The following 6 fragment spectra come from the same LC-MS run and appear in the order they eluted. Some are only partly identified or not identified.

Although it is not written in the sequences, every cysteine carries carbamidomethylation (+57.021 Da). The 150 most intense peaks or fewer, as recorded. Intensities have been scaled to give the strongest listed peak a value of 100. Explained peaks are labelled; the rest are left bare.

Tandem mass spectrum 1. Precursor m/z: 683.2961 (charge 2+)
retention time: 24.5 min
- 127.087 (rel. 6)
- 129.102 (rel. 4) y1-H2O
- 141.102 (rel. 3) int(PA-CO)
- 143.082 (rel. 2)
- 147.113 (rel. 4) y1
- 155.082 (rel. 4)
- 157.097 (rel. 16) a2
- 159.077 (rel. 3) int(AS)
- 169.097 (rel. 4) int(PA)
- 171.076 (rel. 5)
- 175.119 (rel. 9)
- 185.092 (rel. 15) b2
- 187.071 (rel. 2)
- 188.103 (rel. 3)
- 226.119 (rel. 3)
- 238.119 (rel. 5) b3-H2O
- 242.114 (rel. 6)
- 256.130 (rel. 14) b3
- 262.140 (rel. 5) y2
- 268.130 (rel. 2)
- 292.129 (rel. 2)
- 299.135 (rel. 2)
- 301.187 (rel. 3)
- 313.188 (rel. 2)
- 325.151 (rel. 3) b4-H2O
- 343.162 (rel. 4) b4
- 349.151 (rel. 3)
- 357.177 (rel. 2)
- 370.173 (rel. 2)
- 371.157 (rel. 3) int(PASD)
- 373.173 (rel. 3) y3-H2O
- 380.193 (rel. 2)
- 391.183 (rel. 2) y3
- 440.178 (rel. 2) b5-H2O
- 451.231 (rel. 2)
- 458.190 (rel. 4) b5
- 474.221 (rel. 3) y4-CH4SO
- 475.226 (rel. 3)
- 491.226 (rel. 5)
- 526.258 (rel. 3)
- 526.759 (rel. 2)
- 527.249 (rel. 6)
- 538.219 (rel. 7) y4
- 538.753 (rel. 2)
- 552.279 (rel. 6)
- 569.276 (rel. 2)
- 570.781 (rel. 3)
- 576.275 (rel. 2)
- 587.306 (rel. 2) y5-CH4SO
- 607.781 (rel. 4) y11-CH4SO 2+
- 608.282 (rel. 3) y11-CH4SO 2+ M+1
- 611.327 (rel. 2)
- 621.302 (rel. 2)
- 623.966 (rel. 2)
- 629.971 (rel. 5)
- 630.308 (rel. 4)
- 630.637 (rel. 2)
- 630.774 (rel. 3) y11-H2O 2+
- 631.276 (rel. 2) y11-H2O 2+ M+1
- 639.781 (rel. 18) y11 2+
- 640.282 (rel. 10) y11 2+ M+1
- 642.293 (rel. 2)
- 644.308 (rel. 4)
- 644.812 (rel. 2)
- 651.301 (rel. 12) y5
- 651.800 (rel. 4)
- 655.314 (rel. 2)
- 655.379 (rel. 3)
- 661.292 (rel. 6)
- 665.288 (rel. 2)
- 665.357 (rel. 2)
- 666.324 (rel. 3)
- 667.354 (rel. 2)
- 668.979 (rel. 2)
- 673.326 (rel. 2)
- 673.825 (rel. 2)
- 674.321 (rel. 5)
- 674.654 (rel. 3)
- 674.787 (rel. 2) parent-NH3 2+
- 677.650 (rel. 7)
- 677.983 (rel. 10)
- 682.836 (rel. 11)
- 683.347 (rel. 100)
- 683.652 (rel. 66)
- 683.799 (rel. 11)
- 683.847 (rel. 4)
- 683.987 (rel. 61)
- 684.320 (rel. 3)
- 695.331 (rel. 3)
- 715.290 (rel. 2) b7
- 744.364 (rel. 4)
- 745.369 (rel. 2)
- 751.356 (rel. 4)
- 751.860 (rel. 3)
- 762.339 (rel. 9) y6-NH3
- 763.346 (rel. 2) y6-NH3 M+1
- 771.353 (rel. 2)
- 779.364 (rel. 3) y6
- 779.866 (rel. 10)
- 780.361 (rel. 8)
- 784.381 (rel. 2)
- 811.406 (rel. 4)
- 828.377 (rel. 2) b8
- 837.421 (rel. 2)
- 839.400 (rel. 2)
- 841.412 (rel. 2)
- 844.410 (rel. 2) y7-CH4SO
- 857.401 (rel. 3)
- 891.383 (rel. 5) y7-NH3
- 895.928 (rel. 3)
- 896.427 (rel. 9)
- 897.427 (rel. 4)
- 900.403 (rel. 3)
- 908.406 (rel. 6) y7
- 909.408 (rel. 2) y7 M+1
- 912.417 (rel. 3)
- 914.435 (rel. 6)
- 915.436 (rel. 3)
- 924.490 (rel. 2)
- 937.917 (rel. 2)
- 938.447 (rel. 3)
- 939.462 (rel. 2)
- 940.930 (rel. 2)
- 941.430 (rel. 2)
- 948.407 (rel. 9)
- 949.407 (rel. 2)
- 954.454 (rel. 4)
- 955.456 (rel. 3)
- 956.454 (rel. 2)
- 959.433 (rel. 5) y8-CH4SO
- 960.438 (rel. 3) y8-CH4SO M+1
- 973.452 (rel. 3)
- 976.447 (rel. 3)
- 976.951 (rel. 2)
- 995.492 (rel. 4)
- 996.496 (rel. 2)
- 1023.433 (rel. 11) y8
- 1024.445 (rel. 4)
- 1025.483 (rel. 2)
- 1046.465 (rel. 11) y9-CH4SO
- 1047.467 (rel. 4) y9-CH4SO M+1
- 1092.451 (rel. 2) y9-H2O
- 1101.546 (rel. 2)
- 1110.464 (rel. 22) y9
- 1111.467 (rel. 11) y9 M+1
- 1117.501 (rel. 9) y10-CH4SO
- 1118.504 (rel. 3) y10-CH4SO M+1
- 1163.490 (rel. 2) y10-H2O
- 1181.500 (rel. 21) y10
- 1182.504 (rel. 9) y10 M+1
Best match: SPASDQ[Deamidated]QLM[Oxidation]EDK, more likely than not, 75%; alternatively SPASDQQ[Deamidated]LM[Oxidation]EDK, less likely, 20%
The doubt is over which residue is modified.

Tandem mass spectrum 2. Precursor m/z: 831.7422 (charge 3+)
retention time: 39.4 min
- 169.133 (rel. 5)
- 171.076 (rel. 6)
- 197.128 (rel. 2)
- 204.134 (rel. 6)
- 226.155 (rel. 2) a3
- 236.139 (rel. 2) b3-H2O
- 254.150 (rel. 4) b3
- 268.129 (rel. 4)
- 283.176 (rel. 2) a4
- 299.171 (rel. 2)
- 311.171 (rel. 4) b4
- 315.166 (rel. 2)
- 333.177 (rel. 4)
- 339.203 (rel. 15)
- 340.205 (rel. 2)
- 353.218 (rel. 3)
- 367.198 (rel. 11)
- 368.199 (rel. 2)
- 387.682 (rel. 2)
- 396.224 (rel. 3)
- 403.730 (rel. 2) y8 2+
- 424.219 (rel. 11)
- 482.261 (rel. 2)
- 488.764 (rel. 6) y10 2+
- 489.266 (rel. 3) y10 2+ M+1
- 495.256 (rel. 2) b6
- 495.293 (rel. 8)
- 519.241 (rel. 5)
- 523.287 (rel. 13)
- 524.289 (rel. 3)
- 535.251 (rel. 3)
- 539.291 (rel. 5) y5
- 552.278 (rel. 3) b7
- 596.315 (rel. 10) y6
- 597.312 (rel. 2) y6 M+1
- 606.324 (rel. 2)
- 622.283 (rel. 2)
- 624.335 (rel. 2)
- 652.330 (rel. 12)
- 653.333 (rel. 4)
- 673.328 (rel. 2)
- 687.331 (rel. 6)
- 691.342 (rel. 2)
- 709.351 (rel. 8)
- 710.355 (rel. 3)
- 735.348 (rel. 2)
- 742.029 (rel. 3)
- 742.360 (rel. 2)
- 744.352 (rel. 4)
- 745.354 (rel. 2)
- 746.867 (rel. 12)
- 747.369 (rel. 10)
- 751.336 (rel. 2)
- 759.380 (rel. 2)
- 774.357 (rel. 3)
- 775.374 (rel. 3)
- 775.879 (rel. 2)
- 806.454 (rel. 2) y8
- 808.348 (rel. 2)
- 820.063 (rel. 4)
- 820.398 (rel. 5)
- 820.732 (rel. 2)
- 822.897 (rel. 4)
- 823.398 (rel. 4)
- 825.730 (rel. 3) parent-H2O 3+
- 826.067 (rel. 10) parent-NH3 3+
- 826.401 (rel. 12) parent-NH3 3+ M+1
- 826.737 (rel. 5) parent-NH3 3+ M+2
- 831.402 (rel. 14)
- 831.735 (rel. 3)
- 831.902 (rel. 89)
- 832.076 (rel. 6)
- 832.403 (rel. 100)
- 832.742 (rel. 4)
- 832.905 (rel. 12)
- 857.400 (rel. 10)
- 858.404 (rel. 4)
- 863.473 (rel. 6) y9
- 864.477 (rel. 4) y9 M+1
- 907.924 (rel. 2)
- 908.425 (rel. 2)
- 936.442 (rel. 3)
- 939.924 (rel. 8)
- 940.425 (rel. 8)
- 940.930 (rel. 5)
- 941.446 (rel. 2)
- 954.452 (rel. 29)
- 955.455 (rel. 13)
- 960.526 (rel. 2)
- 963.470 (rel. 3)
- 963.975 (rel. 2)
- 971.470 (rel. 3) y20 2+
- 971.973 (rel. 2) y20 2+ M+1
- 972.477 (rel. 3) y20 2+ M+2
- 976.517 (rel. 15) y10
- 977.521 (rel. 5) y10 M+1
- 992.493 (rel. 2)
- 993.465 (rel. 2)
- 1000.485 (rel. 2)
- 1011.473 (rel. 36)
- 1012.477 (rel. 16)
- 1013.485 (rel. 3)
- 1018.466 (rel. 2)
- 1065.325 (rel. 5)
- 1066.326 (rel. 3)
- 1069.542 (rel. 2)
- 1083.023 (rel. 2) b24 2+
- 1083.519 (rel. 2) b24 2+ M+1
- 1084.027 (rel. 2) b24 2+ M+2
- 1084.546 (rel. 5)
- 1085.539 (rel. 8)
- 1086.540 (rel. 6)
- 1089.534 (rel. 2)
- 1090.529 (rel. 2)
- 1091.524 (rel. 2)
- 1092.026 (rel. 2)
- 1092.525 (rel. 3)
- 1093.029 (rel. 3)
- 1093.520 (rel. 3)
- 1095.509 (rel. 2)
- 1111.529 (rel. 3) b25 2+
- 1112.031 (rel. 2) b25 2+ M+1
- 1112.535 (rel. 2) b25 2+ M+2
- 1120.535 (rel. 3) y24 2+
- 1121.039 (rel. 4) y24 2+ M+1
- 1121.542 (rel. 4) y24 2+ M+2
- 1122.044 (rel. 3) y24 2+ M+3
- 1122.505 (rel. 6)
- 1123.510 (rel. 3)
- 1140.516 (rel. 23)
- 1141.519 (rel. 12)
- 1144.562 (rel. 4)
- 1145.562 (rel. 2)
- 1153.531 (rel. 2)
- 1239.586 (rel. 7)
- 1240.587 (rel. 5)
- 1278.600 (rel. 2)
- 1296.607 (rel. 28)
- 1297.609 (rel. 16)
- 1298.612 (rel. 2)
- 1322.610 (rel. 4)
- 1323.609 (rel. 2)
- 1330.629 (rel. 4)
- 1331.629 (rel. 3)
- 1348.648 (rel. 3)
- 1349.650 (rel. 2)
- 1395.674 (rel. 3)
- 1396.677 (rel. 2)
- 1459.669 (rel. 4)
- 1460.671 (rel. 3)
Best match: GPVGPSGP[Oxidation]P[Oxidation]GKDGTSGHP[Oxidation]GPIGP[Oxidation]PGPR, about even, 40%

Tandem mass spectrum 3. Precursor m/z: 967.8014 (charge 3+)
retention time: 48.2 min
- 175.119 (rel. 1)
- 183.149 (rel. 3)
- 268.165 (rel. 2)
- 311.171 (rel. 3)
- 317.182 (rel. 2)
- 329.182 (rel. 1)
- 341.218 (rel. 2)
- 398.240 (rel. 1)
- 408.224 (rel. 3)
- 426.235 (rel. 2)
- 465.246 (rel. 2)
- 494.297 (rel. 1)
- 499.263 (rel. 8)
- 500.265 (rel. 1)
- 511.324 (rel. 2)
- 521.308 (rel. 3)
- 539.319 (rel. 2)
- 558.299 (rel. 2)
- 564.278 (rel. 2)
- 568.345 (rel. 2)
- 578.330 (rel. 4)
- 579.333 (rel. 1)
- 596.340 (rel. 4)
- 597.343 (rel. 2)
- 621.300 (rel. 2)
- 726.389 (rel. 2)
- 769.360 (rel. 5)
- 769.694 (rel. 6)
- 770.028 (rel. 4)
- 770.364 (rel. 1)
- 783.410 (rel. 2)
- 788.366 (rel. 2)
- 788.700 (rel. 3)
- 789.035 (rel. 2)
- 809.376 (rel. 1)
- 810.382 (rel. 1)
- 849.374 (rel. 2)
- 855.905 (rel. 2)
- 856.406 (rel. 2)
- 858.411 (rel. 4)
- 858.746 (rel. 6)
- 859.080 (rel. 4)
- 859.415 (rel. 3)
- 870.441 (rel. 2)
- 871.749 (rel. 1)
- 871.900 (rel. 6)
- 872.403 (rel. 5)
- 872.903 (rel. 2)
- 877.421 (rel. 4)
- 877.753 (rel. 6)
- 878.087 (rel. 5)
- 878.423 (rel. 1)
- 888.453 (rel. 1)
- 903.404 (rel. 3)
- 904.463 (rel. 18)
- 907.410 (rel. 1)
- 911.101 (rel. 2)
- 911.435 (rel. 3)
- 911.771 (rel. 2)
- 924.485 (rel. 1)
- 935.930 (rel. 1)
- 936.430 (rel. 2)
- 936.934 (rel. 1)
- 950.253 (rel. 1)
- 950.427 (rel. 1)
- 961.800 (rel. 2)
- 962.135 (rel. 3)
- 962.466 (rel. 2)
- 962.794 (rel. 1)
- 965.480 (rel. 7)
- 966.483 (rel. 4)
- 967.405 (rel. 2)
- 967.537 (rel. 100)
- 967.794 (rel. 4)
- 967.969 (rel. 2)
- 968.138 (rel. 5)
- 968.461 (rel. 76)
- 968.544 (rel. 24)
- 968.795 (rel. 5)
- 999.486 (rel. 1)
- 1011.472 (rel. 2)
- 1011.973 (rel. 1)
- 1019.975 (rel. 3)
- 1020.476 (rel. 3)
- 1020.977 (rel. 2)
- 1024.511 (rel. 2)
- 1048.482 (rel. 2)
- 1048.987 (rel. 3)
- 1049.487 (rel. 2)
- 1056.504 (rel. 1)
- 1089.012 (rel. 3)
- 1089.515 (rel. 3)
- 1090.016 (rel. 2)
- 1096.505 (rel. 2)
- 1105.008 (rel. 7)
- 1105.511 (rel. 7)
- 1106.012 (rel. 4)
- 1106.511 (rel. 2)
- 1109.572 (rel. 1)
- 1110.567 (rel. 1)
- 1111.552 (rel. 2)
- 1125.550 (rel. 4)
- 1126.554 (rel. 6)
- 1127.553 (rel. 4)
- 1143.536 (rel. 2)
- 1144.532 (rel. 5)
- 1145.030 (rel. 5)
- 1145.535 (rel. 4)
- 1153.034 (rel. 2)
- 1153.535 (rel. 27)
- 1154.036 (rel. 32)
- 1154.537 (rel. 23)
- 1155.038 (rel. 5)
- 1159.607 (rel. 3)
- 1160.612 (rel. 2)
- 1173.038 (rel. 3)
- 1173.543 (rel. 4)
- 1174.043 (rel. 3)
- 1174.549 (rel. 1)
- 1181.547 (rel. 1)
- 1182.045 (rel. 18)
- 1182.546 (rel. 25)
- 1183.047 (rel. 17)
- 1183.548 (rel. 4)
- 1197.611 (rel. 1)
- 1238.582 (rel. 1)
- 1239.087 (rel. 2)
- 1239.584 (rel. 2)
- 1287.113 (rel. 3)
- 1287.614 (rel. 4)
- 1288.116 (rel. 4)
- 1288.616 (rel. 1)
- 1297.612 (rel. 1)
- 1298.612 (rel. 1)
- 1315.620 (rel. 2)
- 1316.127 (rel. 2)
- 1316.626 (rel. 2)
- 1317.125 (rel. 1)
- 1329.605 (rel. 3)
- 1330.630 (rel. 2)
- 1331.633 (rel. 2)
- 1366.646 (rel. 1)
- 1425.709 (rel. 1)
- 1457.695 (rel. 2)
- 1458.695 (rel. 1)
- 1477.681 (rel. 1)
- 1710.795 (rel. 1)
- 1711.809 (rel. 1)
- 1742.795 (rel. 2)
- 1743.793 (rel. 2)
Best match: unassigned

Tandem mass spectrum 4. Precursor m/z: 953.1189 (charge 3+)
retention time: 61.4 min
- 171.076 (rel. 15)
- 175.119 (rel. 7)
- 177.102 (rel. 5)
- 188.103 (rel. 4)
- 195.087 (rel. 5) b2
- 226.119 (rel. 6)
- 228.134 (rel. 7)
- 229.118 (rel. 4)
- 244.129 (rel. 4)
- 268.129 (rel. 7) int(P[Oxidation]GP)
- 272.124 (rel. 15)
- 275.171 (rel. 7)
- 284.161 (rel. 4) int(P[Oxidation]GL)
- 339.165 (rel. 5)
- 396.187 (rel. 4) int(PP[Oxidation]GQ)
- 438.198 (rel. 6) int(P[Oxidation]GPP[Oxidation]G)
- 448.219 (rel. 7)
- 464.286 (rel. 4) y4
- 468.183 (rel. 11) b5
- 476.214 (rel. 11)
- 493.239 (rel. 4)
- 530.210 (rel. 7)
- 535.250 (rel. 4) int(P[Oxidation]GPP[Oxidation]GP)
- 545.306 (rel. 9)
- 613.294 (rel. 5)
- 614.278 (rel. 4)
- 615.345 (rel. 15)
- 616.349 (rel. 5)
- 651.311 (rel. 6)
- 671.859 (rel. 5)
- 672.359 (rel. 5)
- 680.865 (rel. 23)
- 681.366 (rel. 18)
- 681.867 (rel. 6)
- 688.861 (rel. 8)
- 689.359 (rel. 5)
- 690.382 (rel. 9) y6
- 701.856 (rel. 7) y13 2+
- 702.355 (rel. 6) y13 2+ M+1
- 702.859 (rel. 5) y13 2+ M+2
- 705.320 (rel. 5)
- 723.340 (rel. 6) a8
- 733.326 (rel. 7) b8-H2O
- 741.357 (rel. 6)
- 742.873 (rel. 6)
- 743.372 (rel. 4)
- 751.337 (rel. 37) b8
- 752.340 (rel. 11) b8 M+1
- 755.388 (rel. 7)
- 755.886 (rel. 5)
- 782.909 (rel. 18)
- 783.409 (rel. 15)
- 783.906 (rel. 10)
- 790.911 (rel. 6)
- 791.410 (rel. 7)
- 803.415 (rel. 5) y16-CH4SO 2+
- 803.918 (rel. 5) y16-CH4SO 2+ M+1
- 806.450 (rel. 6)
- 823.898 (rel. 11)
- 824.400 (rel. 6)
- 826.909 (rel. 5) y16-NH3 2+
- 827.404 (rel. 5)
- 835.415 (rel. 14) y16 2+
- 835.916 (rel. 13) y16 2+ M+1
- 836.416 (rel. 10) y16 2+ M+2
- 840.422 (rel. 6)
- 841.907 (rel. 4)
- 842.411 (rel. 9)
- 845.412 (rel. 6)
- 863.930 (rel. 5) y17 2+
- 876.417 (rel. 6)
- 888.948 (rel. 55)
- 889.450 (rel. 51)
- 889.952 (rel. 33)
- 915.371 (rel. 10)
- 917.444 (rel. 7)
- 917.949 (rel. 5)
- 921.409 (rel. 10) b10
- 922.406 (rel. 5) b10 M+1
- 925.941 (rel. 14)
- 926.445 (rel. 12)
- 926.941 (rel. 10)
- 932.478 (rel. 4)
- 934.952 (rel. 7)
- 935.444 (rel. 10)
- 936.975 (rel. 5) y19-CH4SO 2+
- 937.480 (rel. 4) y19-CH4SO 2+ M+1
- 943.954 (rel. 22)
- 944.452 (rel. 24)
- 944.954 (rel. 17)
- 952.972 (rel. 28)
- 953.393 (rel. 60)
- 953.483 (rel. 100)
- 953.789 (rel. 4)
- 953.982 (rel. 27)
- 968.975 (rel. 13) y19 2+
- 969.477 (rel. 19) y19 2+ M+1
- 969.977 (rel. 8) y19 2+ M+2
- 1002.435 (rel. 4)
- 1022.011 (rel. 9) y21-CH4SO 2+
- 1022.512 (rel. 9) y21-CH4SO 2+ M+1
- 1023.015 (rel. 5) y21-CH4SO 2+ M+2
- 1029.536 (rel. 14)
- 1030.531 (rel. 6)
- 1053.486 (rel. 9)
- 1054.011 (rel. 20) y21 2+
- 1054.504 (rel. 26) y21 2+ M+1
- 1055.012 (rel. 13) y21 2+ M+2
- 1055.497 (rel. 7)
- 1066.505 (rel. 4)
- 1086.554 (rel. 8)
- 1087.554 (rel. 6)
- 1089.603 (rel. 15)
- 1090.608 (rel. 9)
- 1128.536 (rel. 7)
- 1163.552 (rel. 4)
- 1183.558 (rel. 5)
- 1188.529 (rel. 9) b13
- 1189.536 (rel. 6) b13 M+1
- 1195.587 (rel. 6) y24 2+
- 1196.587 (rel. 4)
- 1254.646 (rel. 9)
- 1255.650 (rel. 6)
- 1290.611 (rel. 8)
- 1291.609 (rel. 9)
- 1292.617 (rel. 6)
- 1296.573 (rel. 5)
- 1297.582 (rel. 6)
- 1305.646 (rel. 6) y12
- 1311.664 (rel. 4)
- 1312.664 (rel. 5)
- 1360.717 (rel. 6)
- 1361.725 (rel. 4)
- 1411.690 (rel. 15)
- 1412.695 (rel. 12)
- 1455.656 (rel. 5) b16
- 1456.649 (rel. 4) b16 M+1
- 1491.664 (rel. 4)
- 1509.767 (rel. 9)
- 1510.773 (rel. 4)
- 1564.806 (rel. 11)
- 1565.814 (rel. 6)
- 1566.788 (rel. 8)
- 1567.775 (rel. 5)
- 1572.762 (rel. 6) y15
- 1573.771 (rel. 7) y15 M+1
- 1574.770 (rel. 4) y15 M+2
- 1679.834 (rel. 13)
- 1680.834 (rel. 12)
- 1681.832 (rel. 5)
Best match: GHSGEP[Oxidation]GLP[Oxidation]GPP[Oxidation]GPP[Oxidation]GPP[Oxidation]GQAVM[Oxidation]PEGFIK, less likely, 35%

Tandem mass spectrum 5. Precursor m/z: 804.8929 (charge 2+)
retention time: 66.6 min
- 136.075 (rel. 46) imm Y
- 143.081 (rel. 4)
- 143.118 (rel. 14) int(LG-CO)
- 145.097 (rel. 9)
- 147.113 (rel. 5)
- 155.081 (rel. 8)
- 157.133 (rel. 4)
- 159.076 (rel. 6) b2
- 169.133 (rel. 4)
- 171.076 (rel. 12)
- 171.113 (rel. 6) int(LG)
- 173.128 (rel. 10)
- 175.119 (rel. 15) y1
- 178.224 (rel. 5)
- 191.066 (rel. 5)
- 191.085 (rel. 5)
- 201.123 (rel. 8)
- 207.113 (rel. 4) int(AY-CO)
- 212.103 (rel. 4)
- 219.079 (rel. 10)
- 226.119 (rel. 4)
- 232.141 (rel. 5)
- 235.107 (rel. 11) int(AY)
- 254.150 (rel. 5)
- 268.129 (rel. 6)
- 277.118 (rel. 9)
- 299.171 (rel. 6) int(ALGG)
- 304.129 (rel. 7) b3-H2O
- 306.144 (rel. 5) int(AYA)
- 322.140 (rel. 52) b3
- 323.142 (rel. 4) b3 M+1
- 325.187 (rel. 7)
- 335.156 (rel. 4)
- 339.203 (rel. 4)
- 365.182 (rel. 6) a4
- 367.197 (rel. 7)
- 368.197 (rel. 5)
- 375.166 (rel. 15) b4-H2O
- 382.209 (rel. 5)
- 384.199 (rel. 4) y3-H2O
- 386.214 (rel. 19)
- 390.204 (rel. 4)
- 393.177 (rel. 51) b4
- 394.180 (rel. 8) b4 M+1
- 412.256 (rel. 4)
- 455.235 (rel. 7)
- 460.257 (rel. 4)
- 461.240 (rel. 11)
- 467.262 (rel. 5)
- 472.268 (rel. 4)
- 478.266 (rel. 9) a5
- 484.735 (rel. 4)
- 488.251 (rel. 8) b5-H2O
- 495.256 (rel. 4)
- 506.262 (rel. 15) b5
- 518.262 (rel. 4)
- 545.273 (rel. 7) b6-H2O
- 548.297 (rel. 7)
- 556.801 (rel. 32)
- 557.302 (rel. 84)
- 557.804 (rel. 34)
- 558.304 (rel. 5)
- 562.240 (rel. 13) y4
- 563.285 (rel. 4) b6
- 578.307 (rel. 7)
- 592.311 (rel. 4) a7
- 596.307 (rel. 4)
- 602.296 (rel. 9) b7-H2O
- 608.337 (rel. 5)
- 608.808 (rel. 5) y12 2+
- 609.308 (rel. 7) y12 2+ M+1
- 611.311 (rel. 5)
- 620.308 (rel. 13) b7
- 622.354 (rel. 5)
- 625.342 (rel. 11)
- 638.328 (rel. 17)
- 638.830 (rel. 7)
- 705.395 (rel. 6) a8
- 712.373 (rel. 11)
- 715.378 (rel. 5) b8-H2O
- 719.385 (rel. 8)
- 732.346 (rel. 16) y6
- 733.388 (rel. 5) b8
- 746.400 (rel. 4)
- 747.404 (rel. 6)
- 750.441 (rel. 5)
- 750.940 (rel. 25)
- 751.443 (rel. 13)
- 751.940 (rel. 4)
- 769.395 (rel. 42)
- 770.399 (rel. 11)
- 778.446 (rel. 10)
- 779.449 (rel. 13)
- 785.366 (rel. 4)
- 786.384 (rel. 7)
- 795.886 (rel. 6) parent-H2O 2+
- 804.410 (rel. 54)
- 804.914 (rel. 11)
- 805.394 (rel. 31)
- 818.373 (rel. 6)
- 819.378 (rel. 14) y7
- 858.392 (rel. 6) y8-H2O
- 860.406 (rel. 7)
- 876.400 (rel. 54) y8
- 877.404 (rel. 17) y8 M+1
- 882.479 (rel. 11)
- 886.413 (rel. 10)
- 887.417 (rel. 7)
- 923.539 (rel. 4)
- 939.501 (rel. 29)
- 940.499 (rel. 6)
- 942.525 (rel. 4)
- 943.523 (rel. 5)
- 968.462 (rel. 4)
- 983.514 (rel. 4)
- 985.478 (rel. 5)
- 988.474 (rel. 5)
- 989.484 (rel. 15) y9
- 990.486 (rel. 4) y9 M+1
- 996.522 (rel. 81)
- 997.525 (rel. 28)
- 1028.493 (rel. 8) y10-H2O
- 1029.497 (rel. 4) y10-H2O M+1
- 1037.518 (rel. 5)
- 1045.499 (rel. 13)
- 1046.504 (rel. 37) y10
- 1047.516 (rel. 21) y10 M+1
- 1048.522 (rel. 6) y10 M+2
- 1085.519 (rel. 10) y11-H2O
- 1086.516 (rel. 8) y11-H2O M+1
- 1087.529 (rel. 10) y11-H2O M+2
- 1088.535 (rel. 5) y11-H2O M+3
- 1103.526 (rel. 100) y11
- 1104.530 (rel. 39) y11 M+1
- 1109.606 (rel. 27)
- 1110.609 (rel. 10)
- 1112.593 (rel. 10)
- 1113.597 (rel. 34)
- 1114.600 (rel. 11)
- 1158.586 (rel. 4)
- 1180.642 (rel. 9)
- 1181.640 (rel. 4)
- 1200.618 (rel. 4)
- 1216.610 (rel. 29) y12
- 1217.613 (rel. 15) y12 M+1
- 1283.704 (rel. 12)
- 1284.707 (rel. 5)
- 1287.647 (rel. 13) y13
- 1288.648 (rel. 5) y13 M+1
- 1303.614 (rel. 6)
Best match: SAYALGGLGSGICP[Oxidation]NR, more likely than not, 70%

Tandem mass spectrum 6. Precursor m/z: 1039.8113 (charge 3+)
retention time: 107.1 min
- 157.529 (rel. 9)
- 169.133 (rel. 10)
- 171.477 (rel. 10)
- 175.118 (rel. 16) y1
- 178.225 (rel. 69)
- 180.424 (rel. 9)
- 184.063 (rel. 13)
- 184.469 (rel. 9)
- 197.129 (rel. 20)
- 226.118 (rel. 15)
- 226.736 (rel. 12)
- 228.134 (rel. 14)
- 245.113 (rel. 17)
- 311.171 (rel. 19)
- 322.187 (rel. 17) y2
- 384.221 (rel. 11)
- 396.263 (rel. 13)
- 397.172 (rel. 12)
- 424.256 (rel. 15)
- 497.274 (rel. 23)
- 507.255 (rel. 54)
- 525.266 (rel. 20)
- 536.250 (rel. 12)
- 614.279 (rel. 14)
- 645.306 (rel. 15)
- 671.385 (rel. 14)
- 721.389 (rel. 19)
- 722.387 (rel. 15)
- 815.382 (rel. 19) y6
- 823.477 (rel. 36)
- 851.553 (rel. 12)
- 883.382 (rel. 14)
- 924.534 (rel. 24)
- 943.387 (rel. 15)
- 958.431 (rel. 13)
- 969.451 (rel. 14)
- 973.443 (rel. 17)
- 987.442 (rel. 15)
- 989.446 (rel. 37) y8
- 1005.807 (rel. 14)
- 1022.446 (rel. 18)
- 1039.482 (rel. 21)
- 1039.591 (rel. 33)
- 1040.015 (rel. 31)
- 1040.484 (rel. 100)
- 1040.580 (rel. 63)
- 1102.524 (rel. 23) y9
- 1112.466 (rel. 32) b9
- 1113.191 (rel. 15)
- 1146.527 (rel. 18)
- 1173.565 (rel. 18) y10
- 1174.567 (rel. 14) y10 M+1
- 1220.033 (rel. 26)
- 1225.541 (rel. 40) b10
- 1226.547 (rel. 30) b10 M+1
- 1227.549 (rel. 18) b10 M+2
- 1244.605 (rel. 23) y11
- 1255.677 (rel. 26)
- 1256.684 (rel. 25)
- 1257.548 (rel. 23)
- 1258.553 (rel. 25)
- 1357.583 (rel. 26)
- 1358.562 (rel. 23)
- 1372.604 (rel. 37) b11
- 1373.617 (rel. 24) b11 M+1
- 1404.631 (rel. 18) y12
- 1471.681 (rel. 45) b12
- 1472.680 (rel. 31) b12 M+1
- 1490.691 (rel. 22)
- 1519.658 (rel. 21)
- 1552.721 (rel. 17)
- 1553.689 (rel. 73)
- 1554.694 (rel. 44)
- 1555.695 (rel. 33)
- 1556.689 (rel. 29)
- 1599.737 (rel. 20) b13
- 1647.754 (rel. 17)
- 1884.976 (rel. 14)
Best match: FSTFDRDQDLFVQNCAALSSGAFW[Dioxidation]FR, highly likely, 85%

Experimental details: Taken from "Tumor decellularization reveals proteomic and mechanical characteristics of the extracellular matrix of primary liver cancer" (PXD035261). The analysed material came from Homo sapiens. The study characterizes the extracellular matrix of primary liver cancers (hepatocellular carcinoma and cholangiocarcinoma) by decellularizing tumor and adjacent liver tissue and profiling the matrix proteome, alongside mechanical testing. Tumor and adjacent non-tumor matrix scaffolds from patients were analyzed by label-free proteomics, some with repeat injections. Enzymatic digestion was performed using trypsin. Setup: Orbitrap Fusion Lumos, HCD.